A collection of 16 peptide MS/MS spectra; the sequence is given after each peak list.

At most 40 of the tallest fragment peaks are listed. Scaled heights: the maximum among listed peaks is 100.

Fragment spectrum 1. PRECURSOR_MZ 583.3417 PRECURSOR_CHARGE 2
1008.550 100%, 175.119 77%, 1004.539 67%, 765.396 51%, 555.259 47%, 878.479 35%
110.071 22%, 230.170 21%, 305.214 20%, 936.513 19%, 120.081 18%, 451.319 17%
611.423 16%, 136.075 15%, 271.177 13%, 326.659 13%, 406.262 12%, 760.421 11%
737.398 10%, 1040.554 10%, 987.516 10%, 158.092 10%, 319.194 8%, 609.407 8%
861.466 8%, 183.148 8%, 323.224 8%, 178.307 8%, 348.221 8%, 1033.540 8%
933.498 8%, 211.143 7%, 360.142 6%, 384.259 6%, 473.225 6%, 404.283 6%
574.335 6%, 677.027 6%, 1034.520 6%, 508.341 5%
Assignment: [+304.2071]-TC[+45.9877]PLLLR
Assignment confidence: high
Measured neutral mass: 1164.669 Da
Ion assignments: y1 (175.119); y5 (611.423); y6 (760.421); b1 (406.262); b2 (555.259); b4 (765.396); b5 (878.479); y1-NH3 (158.092); y2-NH3 (271.177); y3-NH3 (384.259); a4 (737.398); parent-H2O²⁺ (574.335); internal C[+45.9877]PL (360.142); internal C[+45.9877]PLL (473.225); cleaved tag (305.214)

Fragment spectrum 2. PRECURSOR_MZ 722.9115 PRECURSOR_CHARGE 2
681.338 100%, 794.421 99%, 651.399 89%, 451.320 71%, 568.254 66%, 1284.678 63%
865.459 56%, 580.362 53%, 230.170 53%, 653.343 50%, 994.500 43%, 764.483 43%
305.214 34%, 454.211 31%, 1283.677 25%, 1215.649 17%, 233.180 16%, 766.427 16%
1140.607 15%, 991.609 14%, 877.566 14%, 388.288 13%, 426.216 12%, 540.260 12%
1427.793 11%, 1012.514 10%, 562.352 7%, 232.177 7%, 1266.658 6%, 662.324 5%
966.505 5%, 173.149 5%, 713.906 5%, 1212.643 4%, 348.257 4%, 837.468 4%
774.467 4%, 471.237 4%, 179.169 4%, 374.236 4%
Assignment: [+304.2071]-C[+45.9877]NLLAEK[+304.2071]
Assignment confidence: high
Measured neutral mass: 1443.808 Da
Ion assignments: y1 (451.320); y2 (580.362); y3 (651.399); y4 (764.483); y5 (877.566); y6 (991.609); b1 (454.211); b2 (568.254); b3 (681.338); b4 (794.421); b5 (865.459); b6 (994.500); y2-H2O (562.352); y4-NH3²⁺ (374.236); a1 (426.216); a2 (540.260); a3 (653.343); a4 (766.427); a5 (837.468); a6 (966.505); parent-H2O²⁺ (713.906); cleaved tag (305.214)

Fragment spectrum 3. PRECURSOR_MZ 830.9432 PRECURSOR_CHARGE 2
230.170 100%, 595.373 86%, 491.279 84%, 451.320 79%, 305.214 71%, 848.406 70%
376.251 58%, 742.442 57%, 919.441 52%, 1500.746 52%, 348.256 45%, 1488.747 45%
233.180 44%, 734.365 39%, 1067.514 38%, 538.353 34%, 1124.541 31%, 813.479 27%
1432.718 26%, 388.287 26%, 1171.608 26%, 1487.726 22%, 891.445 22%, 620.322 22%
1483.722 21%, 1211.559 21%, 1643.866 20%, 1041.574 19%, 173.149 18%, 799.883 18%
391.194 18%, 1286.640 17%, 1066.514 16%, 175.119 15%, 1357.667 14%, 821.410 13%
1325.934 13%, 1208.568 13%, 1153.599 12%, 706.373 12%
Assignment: [TMTpro]-ADENNAFGSK[TMTpro]
Assignment confidence: very high
Molecular formula: C59[13C]14H115N15[15N]4O24
Protein: T-box transcription factor TBX4 (Tbx4, P70325)
Measured neutral mass: 1659.872 Da
Ion assignments: y1 (451.320); y2 (538.353); y3 (595.373); y4 (742.442); y5 (813.479); y7 (1041.574); b1 (376.251); b2 (491.279); b3 (620.322); b4 (734.365); b5 (848.406); b6 (919.441); b7 (1066.514); a1 (348.256); a4 (706.373); a6 (891.445); cleaved tag (305.214)

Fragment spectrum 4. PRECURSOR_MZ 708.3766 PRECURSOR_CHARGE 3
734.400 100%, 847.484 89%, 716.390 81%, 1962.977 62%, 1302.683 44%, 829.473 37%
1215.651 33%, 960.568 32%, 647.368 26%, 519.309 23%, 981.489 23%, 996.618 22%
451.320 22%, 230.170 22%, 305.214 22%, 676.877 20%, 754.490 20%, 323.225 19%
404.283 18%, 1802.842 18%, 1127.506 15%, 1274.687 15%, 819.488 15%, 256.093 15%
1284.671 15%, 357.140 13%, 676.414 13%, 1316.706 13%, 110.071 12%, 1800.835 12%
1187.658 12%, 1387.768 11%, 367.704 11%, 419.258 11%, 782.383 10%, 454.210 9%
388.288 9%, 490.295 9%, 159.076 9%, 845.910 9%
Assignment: [+304.2071]-C[+45.9877]QSLTEDLEFRK[+304.2071]
Assignment confidence: high
Protein: Lamin-B1 (Lmnb1, P14733)
Measured neutral mass: 2122.108 Da
Ion assignments: y1 (451.320); y3 (754.490); y5 (996.618); b1 (454.210); b4 (782.383); b7 (1127.506); y5-NH3²⁺ (490.295); cleaved tag (305.214)

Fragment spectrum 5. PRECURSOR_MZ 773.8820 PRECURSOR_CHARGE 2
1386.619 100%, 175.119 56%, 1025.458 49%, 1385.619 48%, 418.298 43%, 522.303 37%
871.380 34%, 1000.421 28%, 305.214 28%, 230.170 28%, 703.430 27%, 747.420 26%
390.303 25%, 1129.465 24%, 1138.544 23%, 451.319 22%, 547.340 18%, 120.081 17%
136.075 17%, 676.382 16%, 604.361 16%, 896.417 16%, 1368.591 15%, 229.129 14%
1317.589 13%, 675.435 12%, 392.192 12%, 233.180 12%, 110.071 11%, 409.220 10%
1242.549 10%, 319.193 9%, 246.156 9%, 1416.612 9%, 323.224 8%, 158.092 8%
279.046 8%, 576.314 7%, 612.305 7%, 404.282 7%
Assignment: [+304.2071]-IEEAC[+45.9877]EIYAR
Assignment confidence: high
Protein: Alpha-soluble NSF attachment protein (Napa, Q9DB05)
Measured neutral mass: 1545.749 Da
Ion assignments: y1 (175.119); y2 (246.156); y3 (409.220); y4 (522.303); y7 (871.380); y8 (1000.421); y9 (1129.465); b1 (418.298); b2 (547.340); b3 (676.382); b4 (747.420); b5 (896.417); b6 (1025.458); b7 (1138.544); y1-NH3 (158.092); y2-NH3 (229.129); y3-NH3 (392.192); a1 (390.303); internal C[+45.9877]E (279.046); imm Y (136.075); cleaved tag (305.214)

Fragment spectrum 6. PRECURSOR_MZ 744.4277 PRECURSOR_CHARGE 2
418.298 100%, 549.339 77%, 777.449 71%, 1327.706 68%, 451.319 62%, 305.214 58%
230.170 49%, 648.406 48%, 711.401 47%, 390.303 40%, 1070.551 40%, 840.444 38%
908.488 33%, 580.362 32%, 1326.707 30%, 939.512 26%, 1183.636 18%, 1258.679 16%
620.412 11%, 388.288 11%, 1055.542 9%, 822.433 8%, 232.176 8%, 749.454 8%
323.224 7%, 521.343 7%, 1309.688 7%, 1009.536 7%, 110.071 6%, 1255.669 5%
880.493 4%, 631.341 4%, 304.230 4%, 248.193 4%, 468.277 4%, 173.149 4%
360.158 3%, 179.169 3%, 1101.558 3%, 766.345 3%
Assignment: [TMTpro]-LMVEMEK[TMTpro]
Assignment confidence: very high
Molecular formula: C53[13C]14H116N10[15N]4O18S2
Protein: Creatine kinase M-type (Ckm, P07310)
Measured neutral mass: 1486.841 Da
Ion assignments: y1 (451.319); y2 (580.362); y3 (711.401); y4 (840.444); y5 (939.512); y6 (1070.551); b1 (418.298); b2 (549.339); b3 (648.406); b4 (777.449); b5 (908.488); y4-H2O (822.433); a1 (390.303); a2 (521.343); a3 (620.412); a4 (749.454); a5 (880.493); internal MVE (360.158); cleaved tag (305.214)

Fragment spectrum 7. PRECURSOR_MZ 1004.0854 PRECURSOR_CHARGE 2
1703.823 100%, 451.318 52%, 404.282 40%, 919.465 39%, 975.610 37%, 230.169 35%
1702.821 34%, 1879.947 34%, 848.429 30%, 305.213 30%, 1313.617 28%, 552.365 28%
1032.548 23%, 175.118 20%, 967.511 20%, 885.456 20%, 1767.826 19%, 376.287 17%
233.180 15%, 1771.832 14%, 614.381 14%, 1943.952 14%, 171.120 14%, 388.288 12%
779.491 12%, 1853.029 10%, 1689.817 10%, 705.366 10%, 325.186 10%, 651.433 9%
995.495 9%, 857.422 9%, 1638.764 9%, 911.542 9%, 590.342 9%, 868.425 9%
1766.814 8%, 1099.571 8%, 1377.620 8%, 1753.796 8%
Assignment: [TMTpro]-VGEEEALPVQVTK[TMTpro]
Assignment confidence: very high
Molecular formula: C77[13C]14H153N17[15N]4O28
Protein: SEC16 homolog A, endoplasmic reticulum export factor (Sec16a, F6T8X6)
Measured neutral mass: 2006.156 Da
Ion assignments: y1 (451.318); y2 (552.365); y3 (651.433); y4 (779.491); y6 (975.610); b1 (404.282); b3 (590.342); b5 (848.429); b6 (919.465); b7 (1032.548); a1 (376.287); internal PVQ (325.186); cleaved tag (305.213)

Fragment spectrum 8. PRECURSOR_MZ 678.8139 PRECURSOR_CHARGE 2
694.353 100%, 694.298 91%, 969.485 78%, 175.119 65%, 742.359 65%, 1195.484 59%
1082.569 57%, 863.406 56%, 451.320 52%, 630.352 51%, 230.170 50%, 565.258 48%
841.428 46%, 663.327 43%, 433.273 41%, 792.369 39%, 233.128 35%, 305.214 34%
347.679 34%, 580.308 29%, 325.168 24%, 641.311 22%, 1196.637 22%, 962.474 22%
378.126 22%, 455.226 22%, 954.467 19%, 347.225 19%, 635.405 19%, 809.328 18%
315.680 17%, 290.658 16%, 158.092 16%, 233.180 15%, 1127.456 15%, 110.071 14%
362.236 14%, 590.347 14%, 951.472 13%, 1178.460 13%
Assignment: [+304.2071]-GGEDEAVC[+45.9877]AR
Assignment confidence: high
Protein: Microtubule-associated protein 1S (Map1s, Q8C052)
Measured neutral mass: 1355.613 Da
Ion assignments: y1 (175.119); y5 (565.258); y6 (694.298); y7 (809.328); b1 (362.236); b4 (663.327); b5 (792.369); b6 (863.406); b7 (962.474); y1-NH3 (158.092); y3-NH3 (378.126); cleaved tag (305.214)

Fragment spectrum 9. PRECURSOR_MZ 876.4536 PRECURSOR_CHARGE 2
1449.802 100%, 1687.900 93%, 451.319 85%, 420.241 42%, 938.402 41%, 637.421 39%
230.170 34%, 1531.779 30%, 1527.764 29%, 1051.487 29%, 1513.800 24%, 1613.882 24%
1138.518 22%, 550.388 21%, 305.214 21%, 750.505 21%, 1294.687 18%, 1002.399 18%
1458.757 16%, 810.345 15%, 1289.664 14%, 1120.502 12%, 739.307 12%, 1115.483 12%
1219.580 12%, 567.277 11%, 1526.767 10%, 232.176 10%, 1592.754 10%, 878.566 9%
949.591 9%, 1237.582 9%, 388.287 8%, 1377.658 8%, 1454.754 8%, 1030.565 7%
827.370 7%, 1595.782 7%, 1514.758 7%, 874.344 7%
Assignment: [+304.2071]-DM[+15.9949]C[+45.9877]SAQLSVK[+304.2071]
Assignment confidence: high
Protein: Titin (Ttn, A2ASS6)
Measured neutral mass: 1750.893 Da
Ion assignments: y1 (451.319); y2 (550.388); y3 (637.421); y4 (750.505); y5 (878.566); y6 (949.591); b1 (420.241); b2 (567.277); b5 (874.344); b6 (1002.399); b7 (1115.483); b4-CH4SO (739.307); b5-CH4SO (810.345); b6-CH4SO (938.402); b7-CH4SO (1051.487); b8-CH4SO (1138.518); b9-CH4SO (1237.582); cleaved tag (305.214)

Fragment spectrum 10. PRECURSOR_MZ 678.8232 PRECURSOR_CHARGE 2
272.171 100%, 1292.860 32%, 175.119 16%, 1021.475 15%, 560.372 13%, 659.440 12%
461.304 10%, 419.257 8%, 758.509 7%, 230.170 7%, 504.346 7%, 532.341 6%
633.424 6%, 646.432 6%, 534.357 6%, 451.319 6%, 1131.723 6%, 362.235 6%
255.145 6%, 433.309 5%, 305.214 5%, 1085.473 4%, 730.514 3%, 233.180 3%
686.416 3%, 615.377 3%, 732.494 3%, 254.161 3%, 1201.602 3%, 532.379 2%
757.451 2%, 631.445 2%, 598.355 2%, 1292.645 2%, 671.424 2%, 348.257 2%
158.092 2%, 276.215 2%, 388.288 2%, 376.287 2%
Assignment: [+304.2071]-NIM[+15.9949]AAC[+45.9877]DPR
Assignment confidence: high
Protein: Tubulin beta-1 chain (Tubb1, A2AQ07)
Measured neutral mass: 1355.632 Da
Ion assignments: y1 (175.119); y2 (272.171); b1 (419.257); b2 (532.341); b7 (1085.473); y1-NH3 (158.092); y2-H2O (254.161); y2-NH3 (255.145); b3-CH4SO (615.377); b4-CH4SO (686.416); b5-CH4SO (757.451); b7-CH4SO (1021.475); a2 (504.346); cleaved tag (305.214)

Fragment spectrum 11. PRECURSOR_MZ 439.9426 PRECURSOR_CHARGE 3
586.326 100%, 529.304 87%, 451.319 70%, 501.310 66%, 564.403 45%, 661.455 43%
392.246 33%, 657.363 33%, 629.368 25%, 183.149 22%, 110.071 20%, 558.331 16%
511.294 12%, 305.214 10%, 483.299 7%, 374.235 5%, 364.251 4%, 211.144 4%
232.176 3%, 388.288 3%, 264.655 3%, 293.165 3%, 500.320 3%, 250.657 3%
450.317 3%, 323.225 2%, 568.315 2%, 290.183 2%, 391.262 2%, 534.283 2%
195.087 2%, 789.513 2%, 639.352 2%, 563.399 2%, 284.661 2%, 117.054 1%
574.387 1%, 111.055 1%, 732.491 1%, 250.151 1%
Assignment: [TMTpro]-SHGAPLK[TMTpro]
Assignment confidence: very high
Molecular formula: C47[13C]14H102N12[15N]4O15
Measured neutral mass: 1316.806 Da
Ion assignments: y1 (451.319); y2 (564.403); y3 (661.455); y4 (732.491); y5 (789.513); b1 (392.246); b2 (529.304); b3 (586.326); b4 (657.363); b2-H2O (511.294); b3-H2O (568.315); b3-H2O²⁺ (284.661); b4-H2O (639.352); a1 (364.251); a2 (501.310); a3 (558.331); a4 (629.368); internal PL-CO (183.149); internal HG (195.087); internal PL (211.144); imm H (110.071); cleaved tag (305.214)

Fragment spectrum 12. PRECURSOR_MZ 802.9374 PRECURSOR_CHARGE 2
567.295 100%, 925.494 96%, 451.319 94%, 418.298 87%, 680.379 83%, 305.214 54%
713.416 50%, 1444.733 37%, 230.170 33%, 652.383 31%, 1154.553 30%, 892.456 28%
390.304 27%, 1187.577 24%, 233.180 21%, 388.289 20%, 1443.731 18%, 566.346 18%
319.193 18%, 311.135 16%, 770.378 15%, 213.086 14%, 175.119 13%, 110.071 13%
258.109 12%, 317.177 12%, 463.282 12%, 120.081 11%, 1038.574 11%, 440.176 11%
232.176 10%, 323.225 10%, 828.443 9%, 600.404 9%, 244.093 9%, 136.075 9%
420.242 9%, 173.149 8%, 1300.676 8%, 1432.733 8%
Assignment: [+304.2071]-LC[+45.9877]LPDFDK[+304.2071]
Assignment confidence: high
Measured neutral mass: 1603.860 Da
Ion assignments: y1 (451.319); y2 (566.346); y3 (713.416); y4 (828.443); y5 (925.494); y6 (1038.574); y7 (1187.577); b1 (418.298); b2 (567.295); b3 (680.379); b5 (892.456); b7 (1154.553); a1 (390.304); a3 (652.383); internal PD (213.086); imm F (120.081); cleaved tag (305.214)

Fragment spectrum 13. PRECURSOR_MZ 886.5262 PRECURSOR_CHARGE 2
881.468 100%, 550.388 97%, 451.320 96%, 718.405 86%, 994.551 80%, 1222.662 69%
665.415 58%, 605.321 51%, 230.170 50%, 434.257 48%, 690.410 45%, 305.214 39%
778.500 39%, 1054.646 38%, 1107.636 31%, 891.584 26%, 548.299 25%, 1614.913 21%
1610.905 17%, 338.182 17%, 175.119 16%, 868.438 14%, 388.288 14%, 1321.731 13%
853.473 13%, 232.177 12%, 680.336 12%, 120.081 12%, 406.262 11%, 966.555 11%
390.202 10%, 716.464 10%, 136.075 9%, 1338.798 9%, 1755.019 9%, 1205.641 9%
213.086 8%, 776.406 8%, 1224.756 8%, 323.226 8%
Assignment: [TMTpro]-ENGIYLIDVK[TMTpro]
Assignment confidence: very high
Molecular formula: C69[13C]14H136N14[15N]4O23
Protein: Filamin-A (Flna, Q8BTM8)
Measured neutral mass: 1771.038 Da
Ion assignments: y1 (451.320); y2 (550.388); y3 (665.415); y4 (778.500); y5 (891.584); y6 (1054.646); y8 (1224.756); y9 (1338.798); b1 (434.257); b2 (548.299); b3 (605.321); b4 (718.405); b5 (881.468); b6 (994.551); b7 (1107.636); b8 (1222.662); b9 (1321.731); b8-NH3 (1205.641); a1 (406.262); a4 (690.410); a5 (853.473); a6 (966.555); imm Y (136.075); cleaved tag (305.214)

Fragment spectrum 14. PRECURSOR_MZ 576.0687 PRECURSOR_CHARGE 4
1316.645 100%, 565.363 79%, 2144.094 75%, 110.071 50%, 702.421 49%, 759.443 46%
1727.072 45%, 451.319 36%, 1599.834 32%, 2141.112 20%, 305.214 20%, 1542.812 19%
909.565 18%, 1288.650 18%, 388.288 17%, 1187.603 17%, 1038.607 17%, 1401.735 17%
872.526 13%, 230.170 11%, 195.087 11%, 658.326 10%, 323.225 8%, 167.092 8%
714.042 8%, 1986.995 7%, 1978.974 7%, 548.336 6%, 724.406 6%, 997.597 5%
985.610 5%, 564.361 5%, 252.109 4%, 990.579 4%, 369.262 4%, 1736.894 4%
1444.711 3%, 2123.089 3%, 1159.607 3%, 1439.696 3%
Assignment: [+304.2071]-K[+304.2071]GDEC[+45.9877]ELLGHNK[+304.2071]
Assignment confidence: high
Protein: Elongation factor Tu, mitochondrial (Tufm, Q8BFR5)
Measured neutral mass: 2300.246 Da
Ion assignments: y1 (451.319); y2 (565.363); y3 (702.421); y4 (759.443); y5 (872.526); y6 (985.610); b1²⁺ (369.262); b3 (909.565); b4 (1038.607); b5 (1187.603); b6 (1316.645); b8 (1542.812); b9 (1599.834); b10 (1736.894); y2-NH3 (548.336); a5 (1159.607); a6 (1288.650); internal GH-CO (167.092); internal GH (195.087); internal HN (252.109); imm H (110.071); cleaved tag (305.214)

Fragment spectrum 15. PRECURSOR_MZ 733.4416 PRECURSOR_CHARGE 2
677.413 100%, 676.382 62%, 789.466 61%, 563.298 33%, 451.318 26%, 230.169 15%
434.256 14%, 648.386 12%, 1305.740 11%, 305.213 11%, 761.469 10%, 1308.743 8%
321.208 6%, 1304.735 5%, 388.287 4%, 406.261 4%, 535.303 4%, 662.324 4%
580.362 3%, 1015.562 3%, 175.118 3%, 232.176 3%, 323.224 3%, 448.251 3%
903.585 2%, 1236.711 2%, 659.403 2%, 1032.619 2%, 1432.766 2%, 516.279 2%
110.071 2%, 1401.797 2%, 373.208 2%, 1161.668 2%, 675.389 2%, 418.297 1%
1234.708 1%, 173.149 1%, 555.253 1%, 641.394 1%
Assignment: [TMTpro]-EELIPEK[TMTpro]
Assignment confidence: high
Molecular formula: C54[13C]14H114N10[15N]4O20
Measured neutral mass: 1464.869 Da
Ion assignments: y1 (451.318); y2 (580.362); y3 (677.413); y5 (903.585); y6 (1032.619); b1 (434.256); b2 (563.298); b3 (676.382); b4 (789.466); b6 (1015.562); y3-H2O (659.403); a1 (406.261); a2 (535.303); a3 (648.386); a4 (761.469); cleaved tag (305.213)

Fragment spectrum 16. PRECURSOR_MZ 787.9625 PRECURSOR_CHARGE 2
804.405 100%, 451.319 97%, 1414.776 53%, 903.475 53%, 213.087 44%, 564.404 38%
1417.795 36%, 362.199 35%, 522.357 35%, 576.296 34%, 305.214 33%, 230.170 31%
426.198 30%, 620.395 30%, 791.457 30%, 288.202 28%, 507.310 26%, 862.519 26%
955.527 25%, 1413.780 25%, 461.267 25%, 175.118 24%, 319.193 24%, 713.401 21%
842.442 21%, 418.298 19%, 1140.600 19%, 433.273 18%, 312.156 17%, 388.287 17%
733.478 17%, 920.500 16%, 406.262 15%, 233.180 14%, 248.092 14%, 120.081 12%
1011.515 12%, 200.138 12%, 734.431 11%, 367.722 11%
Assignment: [+304.2071]-TTIIEC[+45.9877]LK[+304.2071]
Assignment confidence: high
Protein: DNA repair protein RAD50 (Rad50, P70388)
Measured neutral mass: 1573.910 Da
Ion assignments: y1 (451.319); y2 (564.404); y3 (713.401); y4 (842.442); y5 (955.527); b1 (406.262); b2 (507.310); b3 (620.395); b4 (733.478); b5 (862.519); b6 (1011.515); cleaved tag (305.214)

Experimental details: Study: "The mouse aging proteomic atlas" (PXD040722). Derived from Mus musculus. Digestion: trypsin. Acquisition instrument: Orbitrap Fusion Lumos.